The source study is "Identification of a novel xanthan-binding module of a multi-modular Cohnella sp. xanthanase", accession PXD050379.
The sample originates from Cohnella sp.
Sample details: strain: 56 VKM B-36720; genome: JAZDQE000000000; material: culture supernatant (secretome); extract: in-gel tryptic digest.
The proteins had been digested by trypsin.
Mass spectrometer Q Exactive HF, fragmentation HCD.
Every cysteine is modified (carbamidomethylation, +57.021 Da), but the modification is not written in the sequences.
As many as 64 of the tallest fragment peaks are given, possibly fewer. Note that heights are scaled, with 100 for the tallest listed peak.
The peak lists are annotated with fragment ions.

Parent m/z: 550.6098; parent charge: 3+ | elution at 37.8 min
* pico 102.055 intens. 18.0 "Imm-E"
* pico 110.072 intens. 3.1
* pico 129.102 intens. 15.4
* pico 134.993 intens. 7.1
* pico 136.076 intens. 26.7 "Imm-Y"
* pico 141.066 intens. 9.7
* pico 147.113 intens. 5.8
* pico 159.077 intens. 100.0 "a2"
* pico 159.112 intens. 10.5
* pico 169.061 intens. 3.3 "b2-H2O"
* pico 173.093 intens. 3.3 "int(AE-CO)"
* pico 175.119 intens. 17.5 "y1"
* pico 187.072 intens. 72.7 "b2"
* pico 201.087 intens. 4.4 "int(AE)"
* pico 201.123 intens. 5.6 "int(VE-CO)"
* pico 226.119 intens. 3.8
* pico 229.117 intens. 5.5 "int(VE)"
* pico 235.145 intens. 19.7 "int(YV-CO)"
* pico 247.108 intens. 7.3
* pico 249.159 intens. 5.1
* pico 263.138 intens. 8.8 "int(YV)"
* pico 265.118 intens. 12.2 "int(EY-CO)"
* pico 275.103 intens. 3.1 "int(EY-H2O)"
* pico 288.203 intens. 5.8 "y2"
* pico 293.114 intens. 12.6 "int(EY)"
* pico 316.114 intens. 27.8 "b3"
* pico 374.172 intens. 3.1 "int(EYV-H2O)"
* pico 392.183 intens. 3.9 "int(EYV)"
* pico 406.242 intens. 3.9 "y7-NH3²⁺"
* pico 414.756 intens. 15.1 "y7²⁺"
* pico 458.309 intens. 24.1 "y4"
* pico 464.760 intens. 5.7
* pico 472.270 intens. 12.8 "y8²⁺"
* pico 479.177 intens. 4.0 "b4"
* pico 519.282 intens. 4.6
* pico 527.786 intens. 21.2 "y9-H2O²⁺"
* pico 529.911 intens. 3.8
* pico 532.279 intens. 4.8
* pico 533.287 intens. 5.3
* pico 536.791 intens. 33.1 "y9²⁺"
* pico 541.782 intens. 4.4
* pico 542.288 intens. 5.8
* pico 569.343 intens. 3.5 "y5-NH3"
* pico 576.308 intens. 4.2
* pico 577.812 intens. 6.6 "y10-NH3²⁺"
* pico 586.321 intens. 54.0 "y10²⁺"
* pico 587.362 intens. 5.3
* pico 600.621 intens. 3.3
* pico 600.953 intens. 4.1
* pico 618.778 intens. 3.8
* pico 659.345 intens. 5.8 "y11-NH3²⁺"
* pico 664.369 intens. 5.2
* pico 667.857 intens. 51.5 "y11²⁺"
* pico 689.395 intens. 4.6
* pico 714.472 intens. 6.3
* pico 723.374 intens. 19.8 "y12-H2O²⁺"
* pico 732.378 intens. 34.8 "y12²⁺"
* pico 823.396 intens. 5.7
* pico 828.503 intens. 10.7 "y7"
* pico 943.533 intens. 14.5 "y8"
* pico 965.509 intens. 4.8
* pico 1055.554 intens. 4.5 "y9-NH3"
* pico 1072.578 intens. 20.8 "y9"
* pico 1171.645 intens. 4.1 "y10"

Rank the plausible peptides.
- DAEYVEDNKQGLIR: 99%

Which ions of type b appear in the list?
b2, b3 and b4.

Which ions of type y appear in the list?
y1, y2, y4, y7, y8, y9, y10, y11 and y12.